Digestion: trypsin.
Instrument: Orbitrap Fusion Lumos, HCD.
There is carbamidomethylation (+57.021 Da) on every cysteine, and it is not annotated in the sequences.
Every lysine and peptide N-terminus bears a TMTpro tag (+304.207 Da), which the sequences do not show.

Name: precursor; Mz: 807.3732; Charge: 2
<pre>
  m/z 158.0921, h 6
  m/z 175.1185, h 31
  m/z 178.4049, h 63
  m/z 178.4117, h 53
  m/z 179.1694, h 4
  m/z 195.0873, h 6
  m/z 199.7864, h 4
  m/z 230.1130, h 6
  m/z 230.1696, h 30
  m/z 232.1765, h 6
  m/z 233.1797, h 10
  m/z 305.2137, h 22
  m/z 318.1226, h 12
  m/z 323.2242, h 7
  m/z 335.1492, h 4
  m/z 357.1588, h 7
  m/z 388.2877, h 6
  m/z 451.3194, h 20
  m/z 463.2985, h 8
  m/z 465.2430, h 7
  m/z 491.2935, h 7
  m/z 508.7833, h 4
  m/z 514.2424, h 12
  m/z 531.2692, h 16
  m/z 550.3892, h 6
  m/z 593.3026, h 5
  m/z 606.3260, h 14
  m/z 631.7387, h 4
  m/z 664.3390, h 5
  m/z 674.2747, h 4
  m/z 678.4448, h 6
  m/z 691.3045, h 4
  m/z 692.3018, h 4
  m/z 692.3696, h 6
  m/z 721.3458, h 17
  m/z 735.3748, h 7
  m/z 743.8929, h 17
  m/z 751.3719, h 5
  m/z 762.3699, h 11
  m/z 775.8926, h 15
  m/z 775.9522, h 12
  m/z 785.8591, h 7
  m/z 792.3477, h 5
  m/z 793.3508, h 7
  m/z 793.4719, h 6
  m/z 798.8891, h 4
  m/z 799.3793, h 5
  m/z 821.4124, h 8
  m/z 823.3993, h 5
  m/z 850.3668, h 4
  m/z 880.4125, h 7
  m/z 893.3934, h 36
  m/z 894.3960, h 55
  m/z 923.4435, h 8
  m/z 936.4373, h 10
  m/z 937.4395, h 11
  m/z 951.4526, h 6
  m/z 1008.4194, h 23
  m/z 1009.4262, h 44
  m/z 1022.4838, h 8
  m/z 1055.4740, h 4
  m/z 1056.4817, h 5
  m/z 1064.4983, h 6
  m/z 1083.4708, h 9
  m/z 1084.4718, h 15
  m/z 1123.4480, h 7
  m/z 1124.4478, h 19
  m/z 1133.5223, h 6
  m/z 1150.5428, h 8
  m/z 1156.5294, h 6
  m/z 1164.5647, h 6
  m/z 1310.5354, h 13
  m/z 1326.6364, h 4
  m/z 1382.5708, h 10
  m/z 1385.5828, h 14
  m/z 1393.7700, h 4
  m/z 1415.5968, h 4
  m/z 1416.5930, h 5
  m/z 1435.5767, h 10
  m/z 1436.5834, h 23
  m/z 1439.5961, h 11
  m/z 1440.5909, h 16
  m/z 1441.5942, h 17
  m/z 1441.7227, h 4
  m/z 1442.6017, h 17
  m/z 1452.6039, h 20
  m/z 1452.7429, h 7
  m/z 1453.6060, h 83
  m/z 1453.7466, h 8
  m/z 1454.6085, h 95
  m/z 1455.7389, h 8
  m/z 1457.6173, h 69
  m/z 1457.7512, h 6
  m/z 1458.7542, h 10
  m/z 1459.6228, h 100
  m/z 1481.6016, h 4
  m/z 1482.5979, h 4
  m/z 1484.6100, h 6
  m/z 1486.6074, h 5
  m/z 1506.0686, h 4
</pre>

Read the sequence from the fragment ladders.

The neutral mass of the precursor (m/z 807.3732, 2+) is 1612.732 Da.

From a start of water plus a proton (19.018), the y ions read from the C-terminal end:
y1 175.1185: +156.1007 = R
y2 335.1492: +160.0307 = C(+57.02)
y4 531.2692: +196.1200 = possibly P + V
y5 691.3045: +160.0353 = C(+57.02)
y6 792.3477: +101.0432 = T
y7 893.3934: +101.0457 = T
y8 1008.4194: +115.0260 = D
y9 1123.4480: +115.0286 = D
From the last y ion up to MH+: 490.29 = W with the terminal +304.21

b-ion series, N-terminus onward, starting at 1.007 (a proton):
b1 491.2935: +490.2862 = W with the terminal +304.21
b3 721.3458: +230.0523 = possibly D + D
b5 923.4435: +202.0977 = possibly T + T
b6 1083.4708: +160.0273 = C(+57.02)

Together the steps give WDDTTC{196.1200}CR, with each open stretch written as its mass.

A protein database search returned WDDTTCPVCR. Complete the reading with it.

Gap 196.1200 -> PV (196.121)
Whole peptide: calculated 1612.730 Da, measured 1612.732.

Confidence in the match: 99%
Ion assignments: 175.1185 y1, 335.1492 y2, 531.2692 y4, 691.3045 y5, 792.3477 y6, 893.3934 y7, 1008.4194 y8, 1123.4480 y9, 491.2935 b1, 721.3458 b3, 923.4435 b5, 1083.4708 b6, 158.0921 y1-NH3, 318.1226 y2-NH3, 514.2424 y4-NH3, 674.2747 y5-NH3, 463.2985 a1, 1055.4740 a6, 305.2137 intact tag, 1056.4817 a6 isotope